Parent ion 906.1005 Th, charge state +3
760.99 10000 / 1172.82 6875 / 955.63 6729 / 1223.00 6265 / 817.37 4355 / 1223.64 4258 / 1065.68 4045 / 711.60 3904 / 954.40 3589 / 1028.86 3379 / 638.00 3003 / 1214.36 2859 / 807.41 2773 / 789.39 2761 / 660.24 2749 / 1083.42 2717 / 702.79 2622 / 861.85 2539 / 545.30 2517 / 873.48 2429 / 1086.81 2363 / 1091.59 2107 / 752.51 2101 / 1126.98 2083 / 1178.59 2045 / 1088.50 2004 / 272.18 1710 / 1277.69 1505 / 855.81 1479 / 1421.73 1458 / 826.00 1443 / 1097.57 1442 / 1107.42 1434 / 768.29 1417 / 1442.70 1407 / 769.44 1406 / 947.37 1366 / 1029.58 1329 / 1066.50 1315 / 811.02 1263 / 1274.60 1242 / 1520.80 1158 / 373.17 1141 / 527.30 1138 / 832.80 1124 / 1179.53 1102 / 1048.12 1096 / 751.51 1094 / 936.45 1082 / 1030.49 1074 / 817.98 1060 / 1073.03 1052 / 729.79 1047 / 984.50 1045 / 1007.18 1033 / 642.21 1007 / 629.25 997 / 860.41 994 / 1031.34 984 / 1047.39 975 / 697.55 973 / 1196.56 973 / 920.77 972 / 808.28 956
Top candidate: DPQELLHNQQAFVIEFFDGDTPR (confident, 99%)
Chemical formula: C122H178N32O39 | Theoretical neutral mass: 2715.2929 Da | Share of listed intensity explained: 58% | Organism: Mus musculus | Precursor neutral mass: 2715.280 Da
Ion assignments:
760.99 10000 <b(13)++> / 1172.82 6875 <b(20)++> / 955.63 6729 <b(16)++> / 1223.00 6265 <b(21)++> / 817.37 4355 <b(14)++> / 1223.64 4258 <?> / 1065.68 4045 <?> / 711.60 3904 <b(12)++> / 954.40 3589 <y(8)> / 1028.86 3379 <b(17)++> / 638.00 3003 <b(11)++> / 1214.36 2859 <?> / 807.41 2773 <y(7)> / 789.39 2761 <y(7)-H2O> / 660.24 2749 <y(6)> / 1083.42 2717 <y(9)> / 702.79 2622 <?> / 861.85 2539 <?> / 545.30 2517 <y(5)> / 873.48 2429 <?> / 1086.81 2363 <b(18)++> / 1091.59 2107 <?> / 752.51 2101 <?> / 1126.98 2083 <?> / 1178.59 2045 <y(10)-H2O> / 1088.50 2004 <?> / 272.18 1710 <y(2)> / 1277.69 1505 <?> / 855.81 1479 <?> / 1421.73 1458 <b(12)> / 826.00 1443 <?> / 1097.57 1442 <?> / 1107.42 1434 <?> / 768.29 1417 <?> / 1442.70 1407 <y(12)> / 769.44 1406 <?> / 947.37 1366 <b(8)> / 1029.58 1329 <?> / 1066.50 1315 <?> / 811.02 1263 <?> / 1274.60 1242 <b(11)> / 1520.80 1158 <b(13)> / 373.17 1141 <y(3)> / 527.30 1138 <y(5)-H2O> / 832.80 1124 <?> / 1179.53 1102 <?> / 1048.12 1096 <?> / 751.51 1094 <?> / 936.45 1082 <y(8)-H2O> / 1030.49 1074 <?> / 817.98 1060 <?> / 1073.03 1052 <?> / 729.79 1047 <?> / 984.50 1045 <?> / 1007.18 1033 <?> / 642.21 1007 <y(6)-H2O> / 629.25 997 <?> / 860.41 994 <?> / 1031.34 984 <?> / 1047.39 975 <?> / 697.55 973 <?> / 1196.56 973 <y(10)> / 920.77 972 <?> / 808.28 956 <y(7) isotope>

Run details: Species in the dataset: Mus musculus and Rattus norvegicus. Experimental condition: method: Orbitrap Elite, nanoLC-MS/MS, CID top-10, positive; genotype: wild type; treatment: affinity purification with anti-GluA1-4 antibody mix. Protease used: trypsin. Ions fragmented via CID. Fragment masses are of low resolution, good to about 0.5 m/z.